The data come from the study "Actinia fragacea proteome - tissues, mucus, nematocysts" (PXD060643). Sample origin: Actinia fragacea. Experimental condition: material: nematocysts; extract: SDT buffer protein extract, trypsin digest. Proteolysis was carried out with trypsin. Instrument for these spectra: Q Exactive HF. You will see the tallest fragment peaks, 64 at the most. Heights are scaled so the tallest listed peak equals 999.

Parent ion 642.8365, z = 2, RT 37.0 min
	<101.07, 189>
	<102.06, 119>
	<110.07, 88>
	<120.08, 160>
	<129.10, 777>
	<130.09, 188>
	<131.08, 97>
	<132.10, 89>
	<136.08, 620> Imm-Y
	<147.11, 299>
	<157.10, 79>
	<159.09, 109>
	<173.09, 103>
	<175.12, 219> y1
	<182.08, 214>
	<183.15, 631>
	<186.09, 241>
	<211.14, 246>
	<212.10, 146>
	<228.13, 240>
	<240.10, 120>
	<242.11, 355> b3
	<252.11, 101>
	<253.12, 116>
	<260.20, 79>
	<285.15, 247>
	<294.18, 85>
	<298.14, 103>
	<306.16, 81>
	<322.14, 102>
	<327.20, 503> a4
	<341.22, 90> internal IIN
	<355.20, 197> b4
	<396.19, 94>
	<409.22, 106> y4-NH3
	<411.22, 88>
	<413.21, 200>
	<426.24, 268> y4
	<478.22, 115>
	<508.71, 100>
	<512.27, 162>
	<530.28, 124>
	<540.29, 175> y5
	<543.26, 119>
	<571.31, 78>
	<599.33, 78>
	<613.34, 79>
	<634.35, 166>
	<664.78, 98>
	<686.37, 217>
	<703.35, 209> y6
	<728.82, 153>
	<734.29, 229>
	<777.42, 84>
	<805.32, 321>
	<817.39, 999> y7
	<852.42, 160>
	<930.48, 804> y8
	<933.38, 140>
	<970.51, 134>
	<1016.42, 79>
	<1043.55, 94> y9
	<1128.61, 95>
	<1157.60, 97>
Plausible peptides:
  SGPIINYNPGPR	99%
Mods: none; Molecular formula: C57H89N17O17; Bonds covered: 7 of 11; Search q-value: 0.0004; From protein: Uncharacterized protein LOC116294019 (LOC116294019, A0A6P8HLZ1); Position in protein: 1759-1770; Measured neutral mass: 1283.658 Da